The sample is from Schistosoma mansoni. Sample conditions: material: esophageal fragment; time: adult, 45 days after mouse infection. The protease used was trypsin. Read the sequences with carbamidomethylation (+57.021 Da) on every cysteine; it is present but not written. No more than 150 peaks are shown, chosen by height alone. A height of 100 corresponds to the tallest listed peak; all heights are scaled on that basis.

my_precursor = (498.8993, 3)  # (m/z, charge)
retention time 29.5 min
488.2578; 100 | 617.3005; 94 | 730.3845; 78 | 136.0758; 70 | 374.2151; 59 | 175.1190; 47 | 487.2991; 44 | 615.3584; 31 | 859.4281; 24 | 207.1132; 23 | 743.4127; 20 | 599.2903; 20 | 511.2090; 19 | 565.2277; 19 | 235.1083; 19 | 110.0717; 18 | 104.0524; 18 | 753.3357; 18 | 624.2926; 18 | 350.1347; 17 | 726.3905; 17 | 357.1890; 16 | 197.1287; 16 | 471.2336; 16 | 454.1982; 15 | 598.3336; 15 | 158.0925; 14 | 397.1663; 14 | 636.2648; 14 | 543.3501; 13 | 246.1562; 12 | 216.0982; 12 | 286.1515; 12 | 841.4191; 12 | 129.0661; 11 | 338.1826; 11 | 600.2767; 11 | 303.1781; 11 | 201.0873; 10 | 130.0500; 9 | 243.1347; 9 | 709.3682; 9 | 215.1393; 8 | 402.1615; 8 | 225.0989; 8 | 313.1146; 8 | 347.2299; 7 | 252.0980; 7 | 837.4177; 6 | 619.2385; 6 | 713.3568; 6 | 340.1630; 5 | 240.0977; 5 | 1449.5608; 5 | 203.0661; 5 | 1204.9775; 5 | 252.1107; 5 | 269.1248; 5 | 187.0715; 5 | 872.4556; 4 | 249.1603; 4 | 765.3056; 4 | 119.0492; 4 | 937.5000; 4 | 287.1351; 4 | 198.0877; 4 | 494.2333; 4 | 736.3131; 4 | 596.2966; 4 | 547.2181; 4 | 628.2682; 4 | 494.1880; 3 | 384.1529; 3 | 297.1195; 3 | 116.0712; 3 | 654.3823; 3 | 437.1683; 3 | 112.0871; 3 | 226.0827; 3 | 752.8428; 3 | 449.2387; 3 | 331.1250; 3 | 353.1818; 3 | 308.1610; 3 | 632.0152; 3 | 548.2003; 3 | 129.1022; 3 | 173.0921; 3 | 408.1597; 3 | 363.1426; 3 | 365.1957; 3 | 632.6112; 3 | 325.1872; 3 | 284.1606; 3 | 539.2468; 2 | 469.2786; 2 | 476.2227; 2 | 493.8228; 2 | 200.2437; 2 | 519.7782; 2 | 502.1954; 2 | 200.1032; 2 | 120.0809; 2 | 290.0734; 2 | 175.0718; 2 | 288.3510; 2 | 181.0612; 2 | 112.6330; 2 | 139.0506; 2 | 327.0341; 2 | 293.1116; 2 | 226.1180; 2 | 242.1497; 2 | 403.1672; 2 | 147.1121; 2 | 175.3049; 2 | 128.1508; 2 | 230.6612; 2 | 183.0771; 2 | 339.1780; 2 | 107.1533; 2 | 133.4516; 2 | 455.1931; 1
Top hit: YADSQAELENAQR (confidence 0.99)
Theoretical neutral mass: 1493.6746 Da; Error: +0.9 ppm; Explained intensity: 61%; Bond coverage: 11 of 12; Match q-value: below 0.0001; Residues the ladder does not order: Y1-A2
Ions assigned: 112.0871 (imm. R-NH3), 136.0758 (imm. Y), 158.0925 (y1-NH3), 173.0921 (internal AE-CO), 175.0718 (internal DS-CO), 175.1190 (y1), 183.0771 (internal AE-H2O), 187.0715 (internal AD), 198.0877 (internal SQ-H2O), 200.1032 (internal QA), 201.0873 (internal AE), 203.0661 (internal DS), 207.1132 (a2), 215.1393 (internal EL-CO), 216.0982 (internal SQ), 235.1083 (b2), 243.1347 (internal EL), 269.1248 (internal SQA-H2O), 286.1515 (y2-NH3), 287.1351 (internal SQA), 303.1781 (y2), 313.1146 (internal DSQ-H2O), 331.1250 (internal DSQ), 350.1347 (b3), 357.1890 (y3-NH3), 374.2151 (y3), 402.1615 (internal ADSQ), 403.1672 (internal ADSQ 13C), 437.1683 (b4), 471.2336 (y4-NH3), 488.2578 (y4), 547.2181 (b5-H2O), 548.2003 (b5-NH3), 565.2277 (b5), 599.2903 (y5-H2O), 600.2767 (y5-NH3), 617.3005 (y5), 619.2385 (b6-NH3), 636.2648 (b6), 713.3568 (y6-NH3), 730.3845 (y6), 765.3056 (b7), 841.4191 (y7-H2O), 859.4281 (y7)